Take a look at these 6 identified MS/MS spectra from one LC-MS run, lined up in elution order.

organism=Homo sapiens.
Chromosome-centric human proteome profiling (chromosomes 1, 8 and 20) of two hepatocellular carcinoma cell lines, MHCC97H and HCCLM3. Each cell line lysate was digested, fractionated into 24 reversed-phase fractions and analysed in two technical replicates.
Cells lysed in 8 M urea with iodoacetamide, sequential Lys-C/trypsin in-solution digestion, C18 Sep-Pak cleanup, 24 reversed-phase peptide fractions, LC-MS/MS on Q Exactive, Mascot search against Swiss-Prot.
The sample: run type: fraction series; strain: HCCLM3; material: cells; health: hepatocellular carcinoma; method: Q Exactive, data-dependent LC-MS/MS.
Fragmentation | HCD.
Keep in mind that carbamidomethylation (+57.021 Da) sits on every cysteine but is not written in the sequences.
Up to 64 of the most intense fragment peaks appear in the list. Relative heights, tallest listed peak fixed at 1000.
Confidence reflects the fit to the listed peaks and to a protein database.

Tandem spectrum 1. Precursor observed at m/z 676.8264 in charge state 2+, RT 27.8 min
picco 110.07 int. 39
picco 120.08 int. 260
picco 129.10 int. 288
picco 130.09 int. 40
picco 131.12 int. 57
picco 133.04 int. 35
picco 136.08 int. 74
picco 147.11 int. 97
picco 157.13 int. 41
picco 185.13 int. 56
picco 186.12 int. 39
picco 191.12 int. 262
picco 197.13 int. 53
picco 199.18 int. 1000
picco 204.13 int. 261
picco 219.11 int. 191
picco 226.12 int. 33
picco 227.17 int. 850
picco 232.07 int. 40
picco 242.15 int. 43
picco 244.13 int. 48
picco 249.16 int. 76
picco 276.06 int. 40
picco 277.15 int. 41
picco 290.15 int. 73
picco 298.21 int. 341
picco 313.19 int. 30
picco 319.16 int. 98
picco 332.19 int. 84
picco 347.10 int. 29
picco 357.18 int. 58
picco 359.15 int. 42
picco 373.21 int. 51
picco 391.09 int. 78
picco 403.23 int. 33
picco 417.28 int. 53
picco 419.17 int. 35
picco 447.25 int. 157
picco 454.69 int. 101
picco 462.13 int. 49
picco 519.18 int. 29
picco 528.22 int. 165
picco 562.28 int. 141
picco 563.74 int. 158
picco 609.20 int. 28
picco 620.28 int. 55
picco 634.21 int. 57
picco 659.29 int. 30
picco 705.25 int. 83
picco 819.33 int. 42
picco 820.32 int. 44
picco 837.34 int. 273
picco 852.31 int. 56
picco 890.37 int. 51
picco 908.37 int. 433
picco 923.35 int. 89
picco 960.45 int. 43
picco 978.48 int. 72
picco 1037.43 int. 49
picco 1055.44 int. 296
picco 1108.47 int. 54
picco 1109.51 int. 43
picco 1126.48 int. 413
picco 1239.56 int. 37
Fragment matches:
mz,ion
120.08,immonium F
129.10,y(1)-H2O
130.09,y(1)-NH3
133.04,immonium C(cam)
147.11,y(1)
157.13,int(LA-CO)
185.13,int(LA)
186.12,y(2)-H2O
191.12,int(AF-CO)
199.18,a(2)
204.13,y(2)
219.11,int(AF)
227.17,b(2)
232.07,int(AC)
244.13,int(DK)
276.06,int(CD)
290.15,int(AFA)
298.21,b(3)
319.16,y(3)
332.19,int(LAF)
347.10,int(ACD)
359.15,int(DDK)
391.09,int(CDD)
403.23,int(LAFA)
419.17,y(7)++
447.25,y(4)
454.69,y(8)++
462.13,int(ACDD)
528.22,y(9)++
562.28,y(5)
563.74,y(10)++
620.28,y(11)++
819.33,y(7)-H2O
837.34,y(7)
890.37,y(8)-H2O
908.37,y(8)
1037.43,y(9)-H2O
1055.44,y(9)
1108.47,y(10)-H2O
1126.48,y(10)
1239.56,y(11)
Candidate peptides:
- LLAFACDDKDGK | very strong
Modifications: only the fixed ones
Error: -4.4 ppm
Intensity explained: 85%
Species: Homo sapiens

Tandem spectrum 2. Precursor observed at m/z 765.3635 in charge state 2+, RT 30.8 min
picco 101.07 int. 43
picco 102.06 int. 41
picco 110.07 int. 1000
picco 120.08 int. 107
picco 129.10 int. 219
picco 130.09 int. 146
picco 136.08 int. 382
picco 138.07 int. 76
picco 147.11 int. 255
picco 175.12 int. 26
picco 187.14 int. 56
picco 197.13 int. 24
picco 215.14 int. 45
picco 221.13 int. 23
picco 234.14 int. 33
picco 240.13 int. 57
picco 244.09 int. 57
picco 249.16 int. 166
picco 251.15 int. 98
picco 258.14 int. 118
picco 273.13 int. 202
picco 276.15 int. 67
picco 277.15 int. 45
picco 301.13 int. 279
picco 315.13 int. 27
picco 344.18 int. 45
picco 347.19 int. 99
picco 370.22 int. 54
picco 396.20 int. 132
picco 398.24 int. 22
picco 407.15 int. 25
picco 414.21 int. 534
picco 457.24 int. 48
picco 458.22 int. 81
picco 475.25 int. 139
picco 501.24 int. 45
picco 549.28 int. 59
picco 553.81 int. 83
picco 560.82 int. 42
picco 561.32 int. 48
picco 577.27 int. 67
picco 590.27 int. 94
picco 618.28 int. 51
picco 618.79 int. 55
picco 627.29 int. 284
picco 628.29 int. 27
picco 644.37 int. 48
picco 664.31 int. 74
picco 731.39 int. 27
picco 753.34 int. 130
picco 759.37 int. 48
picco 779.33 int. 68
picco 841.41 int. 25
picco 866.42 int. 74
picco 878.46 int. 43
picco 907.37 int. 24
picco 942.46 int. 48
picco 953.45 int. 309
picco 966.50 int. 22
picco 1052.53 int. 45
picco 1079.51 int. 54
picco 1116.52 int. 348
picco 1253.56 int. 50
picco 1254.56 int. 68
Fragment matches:
mz,ion
101.07,immonium Q
102.06,immonium E
110.07,immonium H
129.10,y(1)-H2O
130.09,y(1)-NH3
136.08,immonium Y
147.11,y(1)
244.09,int(DQ)
249.16,a(2)
251.15,int(LH)
258.14,y(2)-H2O
273.13,int(HY-CO)
276.15,y(2)
277.15,b(2)
301.13,int(HY)
315.13,int(DQA)
347.19,y(3)
396.20,b(3)-H2O
407.15,int(YDQ)
414.21,b(3)
457.24,y(4)-H2O
458.22,y(4)-NH3
475.25,y(4)
501.24,int(LHYS)
549.28,a(4)
577.27,b(4)
590.27,y(5)
618.28,y(10)-H2O++
618.79,b(10)-H2O++
627.29,y(10)++
664.31,b(5)
753.34,y(6)
759.37,b(6)-H2O
866.42,y(7)
953.45,y(8)
1116.52,y(9)
1254.56,b(10)
Candidate peptides:
- YLHYSLYDQAEK | very strong
Modifications: none
Error: -4.8 ppm
Intensity explained: 83%
Species: Homo sapiens

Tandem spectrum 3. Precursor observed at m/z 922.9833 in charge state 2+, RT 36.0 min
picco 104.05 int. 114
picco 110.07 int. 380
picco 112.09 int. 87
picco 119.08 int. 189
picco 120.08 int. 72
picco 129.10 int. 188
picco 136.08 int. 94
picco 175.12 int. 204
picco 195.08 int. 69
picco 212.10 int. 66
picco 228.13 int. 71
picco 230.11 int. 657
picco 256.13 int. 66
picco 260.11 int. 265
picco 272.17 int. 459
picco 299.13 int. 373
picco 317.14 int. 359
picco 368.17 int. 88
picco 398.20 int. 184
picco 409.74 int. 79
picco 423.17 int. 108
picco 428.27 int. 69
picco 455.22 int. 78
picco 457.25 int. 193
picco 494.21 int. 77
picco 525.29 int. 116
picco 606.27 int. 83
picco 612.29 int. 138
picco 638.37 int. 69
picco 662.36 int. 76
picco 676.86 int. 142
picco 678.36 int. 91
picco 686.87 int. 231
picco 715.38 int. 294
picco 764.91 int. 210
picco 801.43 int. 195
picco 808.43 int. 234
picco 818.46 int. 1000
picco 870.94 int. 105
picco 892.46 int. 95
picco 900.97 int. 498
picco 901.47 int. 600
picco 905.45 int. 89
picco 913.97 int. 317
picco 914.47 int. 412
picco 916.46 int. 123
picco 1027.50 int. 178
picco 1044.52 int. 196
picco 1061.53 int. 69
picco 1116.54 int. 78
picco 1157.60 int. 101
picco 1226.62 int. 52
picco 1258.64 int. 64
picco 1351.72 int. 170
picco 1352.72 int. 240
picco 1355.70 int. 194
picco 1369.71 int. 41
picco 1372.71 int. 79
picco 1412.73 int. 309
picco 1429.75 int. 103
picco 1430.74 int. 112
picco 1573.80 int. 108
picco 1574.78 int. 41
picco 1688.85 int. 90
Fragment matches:
mz,ion
112.09,immonium R-NH3
136.08,immonium Y
175.12,y(1)
212.10,b(2)-H2O
228.13,int(LN)
230.11,b(2)
256.13,int(GPT)
272.17,y(2)
299.13,b(3)-H2O
317.14,b(3)
398.20,b(4)-H2O
428.27,y(3)
455.22,b(5)-H2O
525.29,y(4)-NH3
638.37,y(5)-NH3
678.36,y(11)-NH3++
686.87,y(11)++
715.38,y(12)++
764.91,y(13)++
801.43,y(6)-NH3
808.43,y(14)++
818.46,y(6)
913.97,precursor-H2O++
914.47,precursor-NH3++
916.46,y(7)-NH3
1027.50,b(10)
1044.52,y(8)-NH3
1061.53,y(8)
1157.60,y(9)-NH3
1355.70,y(11)-NH3
1412.73,y(12)-NH3
1429.75,y(12)
1430.74,y(12) iso1
1573.80,b(14)
Candidate peptides:
- TQSVGPTIQDYLNRPR | very strong
Modifications: none
Error: -1.1 ppm
Intensity explained: 62%
Species: Homo sapiens

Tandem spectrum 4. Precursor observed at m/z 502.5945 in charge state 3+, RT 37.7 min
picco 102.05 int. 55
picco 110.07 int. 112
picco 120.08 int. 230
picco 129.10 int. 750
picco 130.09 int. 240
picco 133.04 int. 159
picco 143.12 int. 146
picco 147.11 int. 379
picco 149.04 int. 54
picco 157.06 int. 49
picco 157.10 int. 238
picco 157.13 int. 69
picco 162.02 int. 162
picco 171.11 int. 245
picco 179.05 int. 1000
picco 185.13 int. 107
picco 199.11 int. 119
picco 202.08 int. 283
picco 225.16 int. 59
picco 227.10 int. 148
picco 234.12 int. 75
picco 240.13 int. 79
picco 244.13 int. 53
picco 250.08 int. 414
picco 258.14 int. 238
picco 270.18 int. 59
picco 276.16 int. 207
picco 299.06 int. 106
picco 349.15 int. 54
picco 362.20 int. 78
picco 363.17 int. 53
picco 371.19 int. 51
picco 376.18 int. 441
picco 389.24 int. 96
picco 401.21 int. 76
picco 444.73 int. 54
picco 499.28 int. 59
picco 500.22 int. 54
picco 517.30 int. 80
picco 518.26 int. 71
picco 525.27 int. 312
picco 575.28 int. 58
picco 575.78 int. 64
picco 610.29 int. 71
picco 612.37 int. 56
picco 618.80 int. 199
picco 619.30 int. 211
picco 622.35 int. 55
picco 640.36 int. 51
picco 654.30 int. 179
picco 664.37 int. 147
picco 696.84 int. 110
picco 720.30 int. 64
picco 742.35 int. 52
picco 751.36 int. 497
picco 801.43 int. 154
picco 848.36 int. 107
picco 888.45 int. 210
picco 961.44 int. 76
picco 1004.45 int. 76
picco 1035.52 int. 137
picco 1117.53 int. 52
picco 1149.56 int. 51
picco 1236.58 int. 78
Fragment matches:
mz,ion
102.05,immonium E
110.07,immonium H
120.08,immonium F
129.10,y(1)-H2O
130.09,y(1)-NH3
143.12,a(2)
147.11,y(1)
171.11,b(2)
244.13,int(GVS)
258.14,y(2)-H2O
270.18,b(3)
276.16,y(2)
349.15,int(SNF)
371.19,int(QIE)
389.24,y(3)
401.21,y(6)++
444.73,y(7)++
499.28,y(4)-H2O
500.22,int(SHFQ)
517.30,y(4)
518.26,y(8)++
575.28,y(9)++
575.78,y(9)++ iso1
610.29,y(10)-NH3++
618.80,y(10)++
619.30,y(10)++ iso1
664.37,y(5)
696.84,y(12)++
801.43,y(6)
888.45,y(7)
1035.52,y(8)
1117.53,b(10)
1149.56,y(9)
1236.58,y(10)
Candidate peptides:
- LGVSNFSHFQIEK | very strong
Modifications: none
Error: -3.8 ppm
Intensity explained: 48%
Species: Homo sapiens

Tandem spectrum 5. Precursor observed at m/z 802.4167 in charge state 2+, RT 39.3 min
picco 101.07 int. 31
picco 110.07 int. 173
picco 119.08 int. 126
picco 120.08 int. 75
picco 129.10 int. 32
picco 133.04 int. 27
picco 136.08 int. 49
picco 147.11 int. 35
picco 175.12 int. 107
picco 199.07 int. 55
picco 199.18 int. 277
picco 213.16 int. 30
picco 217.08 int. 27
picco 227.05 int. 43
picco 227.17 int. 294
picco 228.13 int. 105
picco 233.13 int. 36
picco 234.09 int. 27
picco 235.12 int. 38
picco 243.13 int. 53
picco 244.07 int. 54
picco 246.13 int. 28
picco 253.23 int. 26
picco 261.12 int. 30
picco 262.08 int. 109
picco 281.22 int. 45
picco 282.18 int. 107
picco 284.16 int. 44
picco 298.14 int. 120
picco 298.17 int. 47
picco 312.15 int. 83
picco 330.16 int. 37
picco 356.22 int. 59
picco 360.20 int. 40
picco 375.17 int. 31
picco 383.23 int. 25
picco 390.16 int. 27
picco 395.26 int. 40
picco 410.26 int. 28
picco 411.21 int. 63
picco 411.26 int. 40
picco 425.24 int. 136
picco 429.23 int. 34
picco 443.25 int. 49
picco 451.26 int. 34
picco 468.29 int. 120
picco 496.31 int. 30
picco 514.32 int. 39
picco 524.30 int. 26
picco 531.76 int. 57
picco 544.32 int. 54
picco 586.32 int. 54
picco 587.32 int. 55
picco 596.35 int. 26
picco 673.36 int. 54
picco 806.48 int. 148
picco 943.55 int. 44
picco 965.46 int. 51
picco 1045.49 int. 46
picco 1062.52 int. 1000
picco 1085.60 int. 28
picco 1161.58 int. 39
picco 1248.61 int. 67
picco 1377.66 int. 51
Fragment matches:
mz,ion
136.08,immonium Y
175.12,y(1)
199.07,int(ES-H2O)
199.18,a(2)
217.08,int(ES)
227.17,b(2)
233.13,int(PY-CO)
243.13,int(LE)
261.12,int(PY)
284.16,int(SVP)
312.15,int(LES-H2O)
330.16,int(LES)
356.22,b(3)
360.20,y(3)
390.16,int(PYE)
425.24,b(4)-H2O
429.23,int(LESV)
443.25,b(4)
524.30,b(5)-H2O
531.76,y(9)++
544.32,y(5)
673.36,y(6)
965.46,y(8)
1045.49,y(9)-NH3
1062.52,y(9)
1161.58,y(10)
1248.61,y(11)
1377.66,y(12)
Candidate peptides:
- LLESVPYEEALANR | very strong
Modifications: none
Error: -4.0 ppm
Intensity explained: 58%
Species: Homo sapiens

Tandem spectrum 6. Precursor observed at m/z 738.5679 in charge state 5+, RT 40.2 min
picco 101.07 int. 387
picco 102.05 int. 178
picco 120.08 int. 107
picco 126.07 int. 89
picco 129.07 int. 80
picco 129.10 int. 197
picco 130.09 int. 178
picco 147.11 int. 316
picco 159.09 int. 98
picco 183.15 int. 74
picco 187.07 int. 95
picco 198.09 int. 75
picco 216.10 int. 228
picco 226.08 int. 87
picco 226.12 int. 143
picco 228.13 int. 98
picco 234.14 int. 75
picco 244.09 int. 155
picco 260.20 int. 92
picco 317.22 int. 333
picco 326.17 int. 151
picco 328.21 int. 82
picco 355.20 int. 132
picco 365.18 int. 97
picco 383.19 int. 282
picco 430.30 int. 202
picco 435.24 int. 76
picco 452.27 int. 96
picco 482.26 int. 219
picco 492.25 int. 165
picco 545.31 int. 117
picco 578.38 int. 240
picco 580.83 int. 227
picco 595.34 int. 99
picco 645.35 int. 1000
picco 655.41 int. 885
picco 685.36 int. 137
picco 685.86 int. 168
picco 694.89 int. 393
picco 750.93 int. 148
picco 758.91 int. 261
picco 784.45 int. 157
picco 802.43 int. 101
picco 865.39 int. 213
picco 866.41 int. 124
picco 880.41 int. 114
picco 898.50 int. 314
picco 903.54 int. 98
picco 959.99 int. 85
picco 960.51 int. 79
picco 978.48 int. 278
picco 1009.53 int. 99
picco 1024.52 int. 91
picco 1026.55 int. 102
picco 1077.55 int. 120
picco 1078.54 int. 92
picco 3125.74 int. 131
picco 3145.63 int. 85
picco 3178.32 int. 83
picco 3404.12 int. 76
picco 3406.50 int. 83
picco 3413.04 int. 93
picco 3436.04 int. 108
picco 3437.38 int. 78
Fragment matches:
mz,ion
101.07,immonium Q
102.05,immonium E
129.10,y(1)-H2O
130.09,y(1)-NH3
147.11,y(1)
159.09,immonium W
187.07,int(GE)
198.09,int(QS-H2O)
216.10,int(QS)
226.12,int(PQ)
228.13,int(VQ)
244.09,int(DQ)
260.20,y(2)
317.22,y(3)
326.17,int(PLD)
328.21,y(6)++
430.30,y(4)
452.27,b(8)++
545.31,b(9)++
578.38,b(5)
580.83,b(10)++
645.35,b(11)++
655.41,y(6)
694.89,b(12)++
758.91,b(13)++
784.45,y(7)
802.43,b(14)++
898.50,y(8)
903.54,b(8)
1009.53,y(9)-NH3
1026.55,y(9)
Candidate peptides:
- RKPPVPLDWAEVQSQGEETNASDQQNEPQLGLK | very strong
Modifications: none
Error: -2.6 ppm
Intensity explained: 64%
Species: Homo sapiens